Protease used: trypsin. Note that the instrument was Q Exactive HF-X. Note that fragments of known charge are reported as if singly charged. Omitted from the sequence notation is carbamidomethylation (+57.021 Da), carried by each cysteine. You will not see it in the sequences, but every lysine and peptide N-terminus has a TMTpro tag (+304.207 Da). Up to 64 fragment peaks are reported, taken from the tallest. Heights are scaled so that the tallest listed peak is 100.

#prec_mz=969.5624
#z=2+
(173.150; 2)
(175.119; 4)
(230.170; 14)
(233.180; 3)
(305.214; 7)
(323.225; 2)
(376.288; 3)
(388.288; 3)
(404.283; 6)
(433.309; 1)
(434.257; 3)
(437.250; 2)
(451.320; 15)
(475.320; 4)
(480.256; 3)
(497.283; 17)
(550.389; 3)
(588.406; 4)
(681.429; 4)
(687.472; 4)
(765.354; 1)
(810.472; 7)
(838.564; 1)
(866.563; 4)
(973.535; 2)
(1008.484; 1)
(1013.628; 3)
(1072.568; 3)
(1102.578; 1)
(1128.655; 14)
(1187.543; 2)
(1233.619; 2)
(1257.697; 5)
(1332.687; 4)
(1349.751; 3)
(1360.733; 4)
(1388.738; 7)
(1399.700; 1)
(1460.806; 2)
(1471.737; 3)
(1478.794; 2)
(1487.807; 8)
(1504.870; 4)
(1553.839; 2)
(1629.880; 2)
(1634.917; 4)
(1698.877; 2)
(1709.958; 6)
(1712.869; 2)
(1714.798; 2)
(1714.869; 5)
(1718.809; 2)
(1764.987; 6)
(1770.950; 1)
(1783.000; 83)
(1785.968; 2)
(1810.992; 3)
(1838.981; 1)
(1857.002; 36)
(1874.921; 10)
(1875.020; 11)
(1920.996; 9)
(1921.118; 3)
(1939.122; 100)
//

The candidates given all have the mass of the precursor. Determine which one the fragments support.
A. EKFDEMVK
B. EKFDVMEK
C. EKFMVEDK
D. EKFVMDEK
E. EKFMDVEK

The answer is A. Matches among the b and y ions: 13 for A, 9 for B, 7 for C, 7 for D and 7 for E.

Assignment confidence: confident
Fragment annotation: y1 = 451.320, b4 = 1128.655, b7 = 1487.807, y4 = 810.472, whole tag = 305.214, b6 = 1388.738, b5 = 1257.697, y7 = 1504.870, b2 = 866.563, y3 = 681.429, y2 = 550.389, b1 = 434.257, y6 = 1072.568, b3 = 1013.628, a2 = 838.564, y1-H2O = 433.309